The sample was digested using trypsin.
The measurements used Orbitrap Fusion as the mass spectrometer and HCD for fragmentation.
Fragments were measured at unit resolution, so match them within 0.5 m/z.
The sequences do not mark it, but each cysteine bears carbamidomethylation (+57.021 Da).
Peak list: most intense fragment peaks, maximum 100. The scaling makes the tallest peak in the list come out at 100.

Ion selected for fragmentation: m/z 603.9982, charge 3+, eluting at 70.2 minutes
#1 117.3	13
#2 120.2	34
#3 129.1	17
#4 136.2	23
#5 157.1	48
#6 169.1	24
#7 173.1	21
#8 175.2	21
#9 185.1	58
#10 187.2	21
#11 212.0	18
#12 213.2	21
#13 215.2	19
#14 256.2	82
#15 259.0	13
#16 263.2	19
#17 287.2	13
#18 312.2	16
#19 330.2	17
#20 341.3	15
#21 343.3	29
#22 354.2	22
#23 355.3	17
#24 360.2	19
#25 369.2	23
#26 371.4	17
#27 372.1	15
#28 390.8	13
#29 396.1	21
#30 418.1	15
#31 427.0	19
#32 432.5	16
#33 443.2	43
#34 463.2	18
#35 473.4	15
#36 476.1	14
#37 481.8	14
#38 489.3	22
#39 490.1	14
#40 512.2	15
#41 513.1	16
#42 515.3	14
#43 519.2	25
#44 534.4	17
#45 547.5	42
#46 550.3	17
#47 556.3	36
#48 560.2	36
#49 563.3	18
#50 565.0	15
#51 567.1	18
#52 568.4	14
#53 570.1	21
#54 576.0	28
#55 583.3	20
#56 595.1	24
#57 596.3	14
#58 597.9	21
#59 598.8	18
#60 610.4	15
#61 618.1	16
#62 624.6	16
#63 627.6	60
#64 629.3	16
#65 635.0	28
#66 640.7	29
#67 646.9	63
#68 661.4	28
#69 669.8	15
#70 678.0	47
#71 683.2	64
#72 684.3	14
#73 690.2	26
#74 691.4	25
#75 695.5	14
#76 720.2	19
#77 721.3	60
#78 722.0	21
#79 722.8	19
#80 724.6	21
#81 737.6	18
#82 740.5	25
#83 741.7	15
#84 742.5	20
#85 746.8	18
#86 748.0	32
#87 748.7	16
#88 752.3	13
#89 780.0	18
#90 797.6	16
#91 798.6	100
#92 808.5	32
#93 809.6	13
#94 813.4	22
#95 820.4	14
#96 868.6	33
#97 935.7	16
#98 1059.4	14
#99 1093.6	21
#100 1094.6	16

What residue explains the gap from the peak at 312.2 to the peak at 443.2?
Gap of 131.0 observed, consistent with residue mass 131.0 for methionine (M).

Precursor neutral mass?
First m/z − 1.00728, then × 3: 1808.973 Da.

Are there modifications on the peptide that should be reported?
No modifications to list.

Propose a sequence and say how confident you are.
IAALSFGGPAGQIAIMHR
Match probability: 99%
Other contenders: none

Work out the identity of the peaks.
ion	m/z
b3	256.2
y14++	721.3
b14++	627.6
b2	185.1
y1-H2O or a2	157.1
y13++	678.0
y3	443.2
y10++	547.5
y4	556.3
imm F	120.2
y7	868.6
y11++	576.0
y6	740.5
b4	369.2
y16++	813.4
y10	1093.6
y1	175.2
y10 13C	1094.6
y2	312.2
a4	341.3

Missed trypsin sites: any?
None present.

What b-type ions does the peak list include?
b2, b3, b4 and b14.